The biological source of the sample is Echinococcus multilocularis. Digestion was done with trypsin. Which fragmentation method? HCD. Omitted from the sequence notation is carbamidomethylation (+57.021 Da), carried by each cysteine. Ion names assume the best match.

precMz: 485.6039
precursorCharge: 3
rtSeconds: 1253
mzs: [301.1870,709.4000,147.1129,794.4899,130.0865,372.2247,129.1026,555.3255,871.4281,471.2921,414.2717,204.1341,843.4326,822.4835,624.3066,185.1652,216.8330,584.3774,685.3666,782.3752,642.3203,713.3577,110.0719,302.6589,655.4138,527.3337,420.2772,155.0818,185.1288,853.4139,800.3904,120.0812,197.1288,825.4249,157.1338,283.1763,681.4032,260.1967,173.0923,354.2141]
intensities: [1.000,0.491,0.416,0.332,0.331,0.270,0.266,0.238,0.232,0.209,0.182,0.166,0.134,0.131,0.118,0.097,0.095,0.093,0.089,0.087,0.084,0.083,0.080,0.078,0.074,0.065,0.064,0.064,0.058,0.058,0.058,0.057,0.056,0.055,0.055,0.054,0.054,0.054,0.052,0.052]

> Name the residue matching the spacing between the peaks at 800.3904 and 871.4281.
The spacing of 71.0377 matches alanine (A), whose residue mass is 71.0371.

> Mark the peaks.
147.11 y1 +K; 204.13 y2 +G; 301.19 y3 +P; 372.22 y4 +A; 471.29 y5 +V; 584.38 y6 +I; 655.41 y7 +A; 642.32 b5; 713.36 b6 +A; 800.39 b7 +S; 871.43 b8 +A; 129.10 y1-18; 130.09 y1-17; 283.18 y3-18; 354.21 y4-18; 624.31 b5-18; 782.38 b7-18; 853.41 b8-18; 685.37 a6; 843.43 a8; 155.08 internal PG; 157.13 internal AI-28; 185.13 internal AI

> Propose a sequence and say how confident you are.
1) ELRENASAIVAPGK (99%)
Likely co-fragmented peptide: ERGVLPGIK [z=2] - 260.20 y2; 414.27 y4; 555.33 b5; 709.40 b7; 822.48 b8